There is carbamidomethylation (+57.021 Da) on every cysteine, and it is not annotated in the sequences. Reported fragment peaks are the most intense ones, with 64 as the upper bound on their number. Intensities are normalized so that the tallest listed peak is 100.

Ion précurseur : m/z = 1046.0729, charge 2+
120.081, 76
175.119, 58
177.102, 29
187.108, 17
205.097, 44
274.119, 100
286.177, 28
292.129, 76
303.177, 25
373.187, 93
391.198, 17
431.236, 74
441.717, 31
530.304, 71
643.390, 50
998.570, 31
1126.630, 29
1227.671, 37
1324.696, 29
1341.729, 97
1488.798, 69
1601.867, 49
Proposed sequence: GFSVVLFNTQNQLLVQQR
Chance of being right: 99%
PTMs: none
Elemental formula: C94H151N27O27
Precursor mass error: +1.9 ppm
Explained intensity: 97%
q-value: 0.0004
Peak identities:
b3-H2O	274.119
y11	1341.729
b4-H2O	373.187
b3	292.129
imm F	120.081
y3	431.236
y4	530.304
y12	1488.798
y1	175.119
y5	643.390
y13	1601.867
b2	205.097
y10	1227.671
y8	998.570
a2	177.102
y9	1126.630
y11-NH3	1324.696
SVV internal	286.177
y2	303.177
SV internal	187.108
b4	391.198

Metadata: Sample origin: Rattus norvegicus. Experimental condition: method: nanoLC-MS/MS, data-dependent acquisition, label-free. Protein digestion was performed with trypsin.